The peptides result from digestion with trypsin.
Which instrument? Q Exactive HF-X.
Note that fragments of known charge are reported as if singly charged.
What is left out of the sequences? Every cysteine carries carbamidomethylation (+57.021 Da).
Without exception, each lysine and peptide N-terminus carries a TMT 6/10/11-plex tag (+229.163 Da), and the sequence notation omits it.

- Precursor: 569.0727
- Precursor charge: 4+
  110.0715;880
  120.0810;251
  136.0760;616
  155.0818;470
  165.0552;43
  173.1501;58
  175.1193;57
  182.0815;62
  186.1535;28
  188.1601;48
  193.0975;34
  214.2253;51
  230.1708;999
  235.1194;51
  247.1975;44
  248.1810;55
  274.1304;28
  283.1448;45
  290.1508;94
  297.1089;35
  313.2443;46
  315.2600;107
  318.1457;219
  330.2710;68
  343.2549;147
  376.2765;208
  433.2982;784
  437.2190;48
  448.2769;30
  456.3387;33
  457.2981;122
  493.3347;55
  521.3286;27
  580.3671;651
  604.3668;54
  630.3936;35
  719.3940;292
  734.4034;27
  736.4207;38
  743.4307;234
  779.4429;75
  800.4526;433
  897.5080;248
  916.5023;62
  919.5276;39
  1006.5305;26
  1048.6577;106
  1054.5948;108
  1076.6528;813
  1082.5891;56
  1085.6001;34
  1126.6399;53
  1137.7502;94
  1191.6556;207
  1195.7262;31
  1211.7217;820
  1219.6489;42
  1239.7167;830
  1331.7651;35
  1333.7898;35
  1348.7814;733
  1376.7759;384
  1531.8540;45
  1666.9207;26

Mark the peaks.
376.2765 -> y1; 433.2982 -> y2; 580.3671 -> y3; 743.4307 -> y4; 800.4526 -> y5; 897.5080 -> y6; 343.2549 -> b1; 457.2981 -> b2; 604.3668 -> b3; 719.3940 -> b4; 1076.6528 -> b5; 1239.7167 -> b6; 1376.7759 -> b7; 315.2600 -> a1; 1048.6577 -> a5; 1211.7217 -> a6; 1348.7814 -> a7; 155.0818 -> internal PG; 235.1194 -> internal HP; 318.1457 -> internal PGY; 493.3347 -> internal KY-CO; 521.3286 -> internal KY; 734.4034 -> internal NFDK; 110.0715 -> H immonium; 120.0810 -> F immonium; 136.0760 -> Y immonium; 230.1708 -> tag ion

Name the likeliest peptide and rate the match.
INFDKYHPGYFGK (99%)

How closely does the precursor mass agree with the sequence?
Compared with the calculated m/z (569.0726), the error amounts to +0.2 ppm.

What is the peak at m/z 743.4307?
The ion at m/z 743.4307 is y4, corresponding to the last 4 residues (YFGK), charge 1+.